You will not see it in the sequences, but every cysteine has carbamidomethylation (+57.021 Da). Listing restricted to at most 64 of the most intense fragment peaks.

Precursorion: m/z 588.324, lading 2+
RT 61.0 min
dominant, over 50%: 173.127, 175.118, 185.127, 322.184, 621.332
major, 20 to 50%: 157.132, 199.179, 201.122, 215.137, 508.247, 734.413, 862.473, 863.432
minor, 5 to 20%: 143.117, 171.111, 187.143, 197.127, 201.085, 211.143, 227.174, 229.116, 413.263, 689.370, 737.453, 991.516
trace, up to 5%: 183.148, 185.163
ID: LAEQLLADFR
Probability: 99%
Not ruled out: -
Elemental formula: C53H86N14O16
Intensity explained: 65%
Cleavages seen: 7 of 9
Measured neutral mass: 1174.633 Da
Ion assignments:
- y2+, 322.184
- y5+, 621.332
- y1+, 175.118
- b2+, 185.127
- a2+, 157.132
- y6+, 734.413
- y4+, 508.247
- y7+, 862.473
- internal LL-CO, 199.179
- y8+, 991.516
- internal AE, 201.085
- internal LL, 227.174

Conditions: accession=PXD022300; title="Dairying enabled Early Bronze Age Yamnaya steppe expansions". Recorded for this sample: organism: Homo sapiens; material: dental calculus (ancient). Digest: trypsin. Instrument for these spectra: Q Exactive HF.